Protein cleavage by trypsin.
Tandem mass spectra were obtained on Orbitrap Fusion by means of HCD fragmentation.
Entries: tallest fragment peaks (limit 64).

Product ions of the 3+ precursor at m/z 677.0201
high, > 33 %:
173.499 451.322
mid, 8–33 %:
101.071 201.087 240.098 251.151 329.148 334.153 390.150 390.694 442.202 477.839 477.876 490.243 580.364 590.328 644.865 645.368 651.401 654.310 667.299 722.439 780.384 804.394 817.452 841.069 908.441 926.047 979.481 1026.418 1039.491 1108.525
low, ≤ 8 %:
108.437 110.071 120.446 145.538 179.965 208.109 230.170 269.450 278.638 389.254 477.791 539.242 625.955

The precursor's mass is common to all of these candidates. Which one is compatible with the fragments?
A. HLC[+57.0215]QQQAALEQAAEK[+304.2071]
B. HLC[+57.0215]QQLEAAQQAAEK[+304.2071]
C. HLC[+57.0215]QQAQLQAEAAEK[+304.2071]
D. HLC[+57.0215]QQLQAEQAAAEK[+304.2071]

D, that is, HLC[+57.0215]QQLQAEQAAAEK[+304.2071].

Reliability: high, 99%
Peaks accounted for:
* 101.071 = Q immonium
* 110.071 = H immonium
* 201.087 = int(AE)
* 251.151 = b2
* 329.148 = int(QAE)
* 334.153 = b5^2+
* 390.694 = b6^2+
* 451.322 = y1
* 490.243 = b8^2+
* 539.242 = b4
* 580.364 = y2
* 651.401 = y3
* 654.310 = b11^2+
* 667.299 = b5
* 722.439 = y4
* 780.384 = b6
* 908.441 = b7
* 979.481 = b8
* 1108.525 = b9